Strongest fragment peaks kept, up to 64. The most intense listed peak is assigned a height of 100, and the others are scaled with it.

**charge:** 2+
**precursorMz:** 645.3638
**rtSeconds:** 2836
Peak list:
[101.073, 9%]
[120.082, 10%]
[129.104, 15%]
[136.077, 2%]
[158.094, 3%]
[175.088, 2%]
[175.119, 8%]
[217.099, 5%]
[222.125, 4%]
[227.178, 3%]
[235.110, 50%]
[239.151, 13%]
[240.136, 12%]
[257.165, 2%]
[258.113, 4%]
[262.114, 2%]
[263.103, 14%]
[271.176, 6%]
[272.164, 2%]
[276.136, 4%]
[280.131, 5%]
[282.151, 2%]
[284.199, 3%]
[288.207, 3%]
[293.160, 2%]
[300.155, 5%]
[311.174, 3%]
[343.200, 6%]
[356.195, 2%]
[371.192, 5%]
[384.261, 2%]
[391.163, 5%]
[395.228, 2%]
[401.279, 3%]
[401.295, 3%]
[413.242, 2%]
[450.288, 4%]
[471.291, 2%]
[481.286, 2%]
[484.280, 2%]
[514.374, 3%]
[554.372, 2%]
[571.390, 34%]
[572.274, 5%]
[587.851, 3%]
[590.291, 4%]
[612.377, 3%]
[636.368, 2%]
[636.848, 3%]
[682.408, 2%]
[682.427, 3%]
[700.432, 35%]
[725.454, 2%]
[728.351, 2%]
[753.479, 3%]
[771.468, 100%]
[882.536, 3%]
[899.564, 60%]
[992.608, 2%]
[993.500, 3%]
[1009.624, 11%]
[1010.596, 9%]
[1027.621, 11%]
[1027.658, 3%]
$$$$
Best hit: DFQKAEGLLLR (prob. 99%)
Modified residues: none | Chemical formula: C58H96N16O17 | Calculated mass: 1288.7139 Da | Precursor error: -0.7 ppm | Explained intensity: 76% | Cleavages seen: 10 of 10 | Taxon: Mus musculus | Measured neutral mass: 1288.713 Da
Fragment matches: immonium F at 120.08 | y1-NH3 at 158.09 | y1 at 175.12 | a2 at 235.11 | b2 at 263.10 | y2-NH3 at 271.18 | FQ internal at 276.14 | GLL internal at 284.20 | y2 at 288.21 | EGL internal at 300.16 | AEGL internal at 371.19 | y3-NH3 at 384.26 | b3 at 391.16 | y3 at 401.28 | EGLL internal at 413.24 | y8++ at 450.29 | y4 at 514.37 | y5-NH3 at 554.37 | y5 at 571.39 | b5-H2O at 572.27 | y10++ at 587.85 | b5 at 590.29 | parent-H2O++ at 636.37 | parent-NH3++ at 636.85 | y6-H2O at 682.43 | y6 at 700.43 | y7 at 771.47 | y8-NH3 at 882.54 | y8 at 899.56 | y9-H2O at 1009.62 | y9-NH3 at 1010.60 | y9 at 1027.62

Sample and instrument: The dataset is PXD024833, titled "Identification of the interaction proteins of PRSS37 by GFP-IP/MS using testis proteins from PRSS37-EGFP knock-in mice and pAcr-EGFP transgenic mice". The sample under study is from Mus musculus. Conditions of this sample: material: testis; genotype: PRSS37-EGFP knock-in heterozygous; extract: anti-GFP immunoprecipitation. Digested with trypsin. Data acquired on TripleTOF 5600.